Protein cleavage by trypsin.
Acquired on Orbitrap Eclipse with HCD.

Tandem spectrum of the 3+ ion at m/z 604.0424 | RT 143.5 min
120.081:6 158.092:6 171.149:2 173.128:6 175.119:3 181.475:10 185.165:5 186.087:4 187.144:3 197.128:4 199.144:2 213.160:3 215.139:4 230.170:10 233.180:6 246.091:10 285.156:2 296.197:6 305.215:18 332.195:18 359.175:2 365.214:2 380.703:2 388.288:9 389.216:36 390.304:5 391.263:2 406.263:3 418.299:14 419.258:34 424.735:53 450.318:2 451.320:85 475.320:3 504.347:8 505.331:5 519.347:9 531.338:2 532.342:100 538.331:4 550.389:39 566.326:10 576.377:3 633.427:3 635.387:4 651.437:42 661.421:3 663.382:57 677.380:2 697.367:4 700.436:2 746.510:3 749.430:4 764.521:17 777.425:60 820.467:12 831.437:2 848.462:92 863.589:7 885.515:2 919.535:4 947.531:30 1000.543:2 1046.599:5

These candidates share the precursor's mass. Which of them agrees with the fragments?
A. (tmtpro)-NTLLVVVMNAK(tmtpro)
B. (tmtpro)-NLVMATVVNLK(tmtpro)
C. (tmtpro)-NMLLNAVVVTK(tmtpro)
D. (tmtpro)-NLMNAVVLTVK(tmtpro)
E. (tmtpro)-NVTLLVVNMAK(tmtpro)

D - (tmtpro)-NLMNAVVLTVK(tmtpro).

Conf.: 0.99
Peak assignments:
| m/z | ion |
|---|---|
| 158.092 | internal NA-CO |
| 171.149 | internal VV-CO |
| 185.165 | internal VL-CO |
| 186.087 | internal NA |
| 187.144 | internal LT-CO |
| 197.128 | internal LT-H2O |
| 199.144 | internal VV |
| 213.160 | internal VL |
| 215.139 | internal LT |
| 246.091 | internal MN |
| 285.156 | internal NAV |
| 305.215 | intact tag |
| 359.175 | internal LMN |
| 391.263 | a1+ |
| 419.258 | b1+ |
| 451.320 | y1+ |
| 504.347 | a2+ |
| 532.342 | b2+ |
| 550.389 | y2+ |
| 633.427 | y3-H2O+ |
| 635.387 | a3+ |
| 651.437 | y3+ |
| 663.382 | b3+ |
| 746.510 | y4-H2O+ |
| 749.430 | a4+ |
| 764.521 | y4+ |
| 777.425 | b4+ |
| 820.467 | a5+ |
| 831.437 | b5-NH3+ |
| 848.462 | b5+ |
| 863.589 | y5+ |
| 919.535 | a6+ |
| 947.531 | b6+ |
| 1046.599 | b7+ |